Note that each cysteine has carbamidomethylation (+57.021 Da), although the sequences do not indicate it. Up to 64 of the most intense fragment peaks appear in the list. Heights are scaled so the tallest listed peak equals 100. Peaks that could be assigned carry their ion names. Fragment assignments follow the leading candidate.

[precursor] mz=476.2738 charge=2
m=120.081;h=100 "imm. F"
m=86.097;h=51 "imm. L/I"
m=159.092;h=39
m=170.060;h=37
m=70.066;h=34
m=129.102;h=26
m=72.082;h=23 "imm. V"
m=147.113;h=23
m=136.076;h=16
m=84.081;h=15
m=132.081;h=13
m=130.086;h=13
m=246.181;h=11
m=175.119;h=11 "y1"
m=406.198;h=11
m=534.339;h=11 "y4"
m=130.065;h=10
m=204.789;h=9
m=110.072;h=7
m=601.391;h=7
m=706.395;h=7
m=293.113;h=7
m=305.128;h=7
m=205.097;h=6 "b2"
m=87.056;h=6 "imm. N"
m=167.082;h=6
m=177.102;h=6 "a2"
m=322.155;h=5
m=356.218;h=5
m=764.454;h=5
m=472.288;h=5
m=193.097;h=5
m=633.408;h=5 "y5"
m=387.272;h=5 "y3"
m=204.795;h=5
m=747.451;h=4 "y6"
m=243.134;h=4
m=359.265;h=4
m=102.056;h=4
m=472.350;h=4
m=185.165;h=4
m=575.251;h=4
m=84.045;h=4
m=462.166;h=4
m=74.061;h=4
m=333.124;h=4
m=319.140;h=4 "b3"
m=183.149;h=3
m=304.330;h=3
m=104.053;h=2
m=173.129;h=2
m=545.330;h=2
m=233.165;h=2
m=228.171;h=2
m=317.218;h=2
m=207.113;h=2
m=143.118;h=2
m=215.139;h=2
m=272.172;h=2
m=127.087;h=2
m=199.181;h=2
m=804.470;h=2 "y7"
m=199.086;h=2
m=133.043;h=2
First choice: FGNVFVIR
Est. probability: 0.95
Molecular formula: C46H70N12O10 | Precursor mass error: -0.8 ppm | Intensity explained: 37% | Bond coverage: 6 of 7 | Precursor neutral mass: 950.533 Da | Residues whose order the peaks leave open: V6-I7
Probably mixed in: WYELIVK [z=2] - y1 147.113, y2 246.181, y3 359.265, y4 472.350, y5 601.391, y6 764.454

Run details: The digest was prepared with trypsin. The instrument used was Q Exactive.